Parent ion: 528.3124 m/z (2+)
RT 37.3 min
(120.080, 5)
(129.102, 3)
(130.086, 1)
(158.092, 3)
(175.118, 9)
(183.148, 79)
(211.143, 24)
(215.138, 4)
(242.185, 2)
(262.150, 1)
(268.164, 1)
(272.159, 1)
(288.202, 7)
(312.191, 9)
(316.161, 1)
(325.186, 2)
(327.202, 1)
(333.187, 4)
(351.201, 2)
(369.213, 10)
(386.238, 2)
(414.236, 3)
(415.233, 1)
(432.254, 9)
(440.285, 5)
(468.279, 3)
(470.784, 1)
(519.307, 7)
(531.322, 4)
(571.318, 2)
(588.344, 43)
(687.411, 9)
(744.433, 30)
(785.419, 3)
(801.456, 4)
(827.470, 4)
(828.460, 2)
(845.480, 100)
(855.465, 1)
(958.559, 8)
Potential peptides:
1) PITGVGVVASR	high, 99%
Modifications: none | Elemental formula: C46H82N14O14 | Calculated mass: 1054.6135 Da | Precursor mass error: -3.1 ppm | Backbone bonds with an ion: 10 of 10 | From protein: Multivesicular body subunit 12B (MVB12B, Q9H7P6) | Position in protein: 49-59
Peak annotations: 158.092 -> y1-NH3, 175.118 -> y1, 183.148 -> a2, 211.143 -> b2, 215.138 -> int IT, 262.150 -> y2, 272.159 -> int ITG, 312.191 -> b3, 316.161 -> y3-NH3, 327.202 -> int GVVA, 333.187 -> y3, 351.201 -> b4-H2O, 369.213 -> b4, 414.236 -> y9-H2O²⁺, 432.254 -> y4, 440.285 -> a5, 468.279 -> b5, 470.784 -> y10-H2O²⁺, 519.307 -> prec-H2O²⁺, 531.322 -> y5, 571.318 -> y6-NH3, 588.344 -> y6, 687.411 -> y7, 744.433 -> y8, 827.470 -> y9-H2O, 828.460 -> y9-NH3, 845.480 -> y9, 958.559 -> y10

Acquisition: This one is from Homo sapiens. Peptide fragmentation: HCD.